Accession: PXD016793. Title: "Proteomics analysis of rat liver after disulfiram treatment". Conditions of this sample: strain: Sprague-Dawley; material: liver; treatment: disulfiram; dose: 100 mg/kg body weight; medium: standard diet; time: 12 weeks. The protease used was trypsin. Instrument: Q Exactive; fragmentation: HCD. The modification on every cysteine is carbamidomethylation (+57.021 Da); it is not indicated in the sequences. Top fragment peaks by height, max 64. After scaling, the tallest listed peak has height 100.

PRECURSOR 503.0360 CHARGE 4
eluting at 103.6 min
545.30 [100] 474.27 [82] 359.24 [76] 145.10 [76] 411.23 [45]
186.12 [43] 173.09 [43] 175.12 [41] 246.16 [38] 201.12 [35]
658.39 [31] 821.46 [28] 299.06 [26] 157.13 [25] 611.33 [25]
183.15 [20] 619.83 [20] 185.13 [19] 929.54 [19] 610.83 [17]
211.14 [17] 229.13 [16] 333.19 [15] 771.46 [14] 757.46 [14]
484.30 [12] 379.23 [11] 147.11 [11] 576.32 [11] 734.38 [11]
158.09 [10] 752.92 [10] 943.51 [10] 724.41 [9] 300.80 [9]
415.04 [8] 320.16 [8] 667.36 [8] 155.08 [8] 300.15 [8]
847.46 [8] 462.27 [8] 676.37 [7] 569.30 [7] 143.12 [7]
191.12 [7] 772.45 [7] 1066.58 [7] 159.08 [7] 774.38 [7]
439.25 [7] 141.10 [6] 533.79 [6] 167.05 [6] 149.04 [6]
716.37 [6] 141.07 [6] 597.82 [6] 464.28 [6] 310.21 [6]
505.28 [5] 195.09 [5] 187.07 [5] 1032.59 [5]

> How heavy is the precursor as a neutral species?
A neutral mass of 2008.115 Da follows from (m/z − 1.00728) × 4.

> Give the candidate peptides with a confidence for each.
* TAFGKPLVEHGTILADIAR, probability 0.99

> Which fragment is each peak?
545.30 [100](y5) 474.27 [82](y4) 359.24 [76](y3) 145.10 [76](a2) 411.23 [45](?)
186.12 [43](int. GK) 173.09 [43](b2) 175.12 [41](y1) 246.16 [38](y2) 201.12 [35](?)
658.39 [31](y6) 821.46 [28](?) 299.06 [26](?) 157.13 [25](int. LA-CO) 611.33 [25](b12-NH3²⁺)
183.15 [20](int. PL-CO) 619.83 [20](b12²⁺) 185.13 [19](int. LA) 929.54 [19](y9) 610.83 [17](b12-H2O²⁺)
211.14 [17](int. PL) 229.13 [16](y2-NH3) 333.19 [15](int. FGK) 771.46 [14](y7) 757.46 [14](?)
484.30 [12](?) 379.23 [11](?) 147.11 [11](?) 576.32 [11](int. PLVEH) 734.38 [11](?)
158.09 [10](y1-NH3) 752.92 [10](y14²⁺) 943.51 [10](b9) 724.41 [9](b14-NH3²⁺) 300.80 [9](?)
415.04 [8](?) 320.16 [8](b3) 667.36 [8](b13-H2O²⁺) 155.08 [8](b2-H2O) 300.15 [8](int. LAD)
847.46 [8](?) 462.27 [8](?) 676.37 [7](b13²⁺) 569.30 [7](b11²⁺) 143.12 [7](?)
191.12 [7](?) 772.45 [7](?) 1066.58 [7](?) 159.08 [7](int. GT) 774.38 [7](?)
439.25 [7](int. PLVE) 141.10 [6](?) 533.79 [6](?) 167.05 [6](?) 149.04 [6](?)
716.37 [6](?) 141.07 [6](int. GT-H2O) 597.82 [6](?) 464.28 [6](?) 310.21 [6](int. PLV)
505.28 [5](b5) 195.09 [5](int. HG) 187.07 [5](int. AD) 1032.59 [5](?)

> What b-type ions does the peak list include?
b2, b3, b5, b9, b11, b12 and b13.

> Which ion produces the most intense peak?
The peak at m/z 545.30 comes from y5, that is, the last 5 residues (ADIAR), charge 1+.

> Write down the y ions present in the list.
y1, y2, y3, y4, y5, y6, y7, y9 and y14.

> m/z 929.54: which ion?
m/z: 929.54 | Ion: y9 | Description: the last 9 residues (GTILADIAR), charge 1+